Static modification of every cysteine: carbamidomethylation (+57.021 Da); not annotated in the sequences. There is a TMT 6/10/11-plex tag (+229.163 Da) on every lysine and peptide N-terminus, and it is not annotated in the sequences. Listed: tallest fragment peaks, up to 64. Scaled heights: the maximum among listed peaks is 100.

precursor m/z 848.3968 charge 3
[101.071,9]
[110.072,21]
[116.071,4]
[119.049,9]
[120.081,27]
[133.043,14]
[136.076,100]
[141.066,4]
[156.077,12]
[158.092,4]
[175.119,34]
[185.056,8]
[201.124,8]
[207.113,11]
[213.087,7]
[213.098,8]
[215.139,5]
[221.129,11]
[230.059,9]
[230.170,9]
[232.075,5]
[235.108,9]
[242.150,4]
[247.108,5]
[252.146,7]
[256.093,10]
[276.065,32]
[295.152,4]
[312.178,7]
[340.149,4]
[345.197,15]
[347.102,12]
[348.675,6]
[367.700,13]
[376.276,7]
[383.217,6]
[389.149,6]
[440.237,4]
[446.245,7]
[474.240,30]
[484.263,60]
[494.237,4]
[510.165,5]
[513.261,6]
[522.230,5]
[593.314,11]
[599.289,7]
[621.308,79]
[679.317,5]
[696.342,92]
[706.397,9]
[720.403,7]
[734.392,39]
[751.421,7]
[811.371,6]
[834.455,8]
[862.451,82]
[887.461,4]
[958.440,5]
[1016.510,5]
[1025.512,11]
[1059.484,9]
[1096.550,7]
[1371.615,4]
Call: DEFLQYACDITFDPDTAHR
P(correct): 99%
Mods: only the fixed ones
Elemental formula: C109[13C]4H164N27[15N]O37S
Precursor error: +1.9 ppm
Share of listed intensity explained: 84%
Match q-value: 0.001
Taxon: Mus musculus
Interpreted peaks:
[101.071,9] = Q immonium
[110.072,21] = H immonium
[116.071,4] = ?
[119.049,9] = ?
[120.081,27] = F immonium
[133.043,14] = C(cam) immonium
[136.076,100] = Y immonium
[141.066,4] = ?
[156.077,12] = ?
[158.092,4] = y1-NH3
[175.119,34] = y1
[185.056,8] = ?
[201.124,8] = ?
[207.113,11] = int. YA-CO
[213.087,7] = int. DP
[213.098,8] = ?
[215.139,5] = int. IT
[221.129,11] = ?
[230.059,9] = ?
[230.170,9] = cleaved tag
[232.075,5] = int. AC
[235.108,9] = int. YA
[242.150,4] = int. LQ
[247.108,5] = ?
[252.146,7] = ?
[256.093,10] = ?
[276.065,32] = int. CD
[295.152,4] = y2-NH3
[312.178,7] = y2
[340.149,4] = ?
[345.197,15] = b1
[347.102,12] = int. ACD
[348.675,6] = y6++
[367.700,13] = ?
[376.276,7] = ?
[383.217,6] = y3
[389.149,6] = int. CDI
[440.237,4] = ?
[446.245,7] = a2
[474.240,30] = b2
[484.263,60] = y4
[494.237,4] = ?
[510.165,5] = int. YACD
[513.261,6] = ?
[522.230,5] = int. PDTAH
[593.314,11] = a3
[599.289,7] = y5
[621.308,79] = b3
[679.317,5] = y6-NH3
[696.342,92] = y6
[706.397,9] = a4
[720.403,7] = ?
[734.392,39] = b4
[751.421,7] = ?
[811.371,6] = y7
[834.455,8] = a5
[862.451,82] = b5
[887.461,4] = ?
[958.440,5] = y8
[1016.510,5] = ?
[1025.512,11] = b6
[1059.484,9] = y9
[1096.550,7] = b7
[1371.615,4] = b9

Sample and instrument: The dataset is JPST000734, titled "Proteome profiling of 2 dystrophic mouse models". The sample was prepared from Mus musculus. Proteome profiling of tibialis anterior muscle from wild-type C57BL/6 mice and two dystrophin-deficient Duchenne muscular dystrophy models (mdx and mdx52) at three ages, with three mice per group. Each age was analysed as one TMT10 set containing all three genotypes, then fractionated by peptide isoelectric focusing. enzyme=trypsin. Mass spectrometer Q Exactive, fragmentation HCD.